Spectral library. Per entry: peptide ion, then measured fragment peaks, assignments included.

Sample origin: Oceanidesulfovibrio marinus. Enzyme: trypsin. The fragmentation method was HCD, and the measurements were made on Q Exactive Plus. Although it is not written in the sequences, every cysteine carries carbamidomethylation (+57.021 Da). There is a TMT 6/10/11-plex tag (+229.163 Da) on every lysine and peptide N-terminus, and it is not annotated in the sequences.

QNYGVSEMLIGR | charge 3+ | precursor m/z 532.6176
-----
101.071 : 20 "immonium Q"
102.055 : 6 "immonium E"
104.053 : 8 "immonium M"
110.072 : 9
120.081 : 6
158.092 : 10 "y1-17"
175.119 : 35 "y1"
181.061 : 15
189.087 : 7 "internal SE-28"
197.103 : 9
198.087 : 19
215.114 : 13 "y2-17"
217.082 : 15 "internal SE"
220.664 : 8
225.098 : 14
226.082 : 43
230.170 : 11 "cleaved tag"
232.140 : 22 "y2"
243.108 : 10
245.132 : 8 "internal ML"
248.180 : 5
287.146 : 9
295.168 : 5
295.659 : 15
309.165 : 10
309.656 : 17
318.169 : 6
328.197 : 7 "y3-17"
337.676 : 23
338.167 : 10
345.224 : 35 "y3"
346.681 : 10
348.122 : 14 "internal SEM"
365.190 : 6
365.238 : 70
373.213 : 29
373.708 : 15
376.275 : 9
382.218 : 8
387.210 : 11
431.221 : 6
450.254 : 7
458.308 : 29 "y4"
461.206 : 9 "internal SEML"
500.313 : 11
505.281 : 12
507.276 : 7
526.615 : 38 "precursor-18(3+)"
564.298 : 6
589.348 : 43 "y5"
592.289 : 11
618.306 : 13 "b3-17"
647.327 : 7
675.329 : 55 "b4-17"
677.374 : 30
718.391 : 24 "y6"
734.394 : 11
739.880 : 5
740.380 : 6
746.404 : 8
774.397 : 10 "b5-17"
805.423 : 100 "y7"
904.494 : 6 "y8"
961.513 : 15 "y9"
-----
P(correct): 99%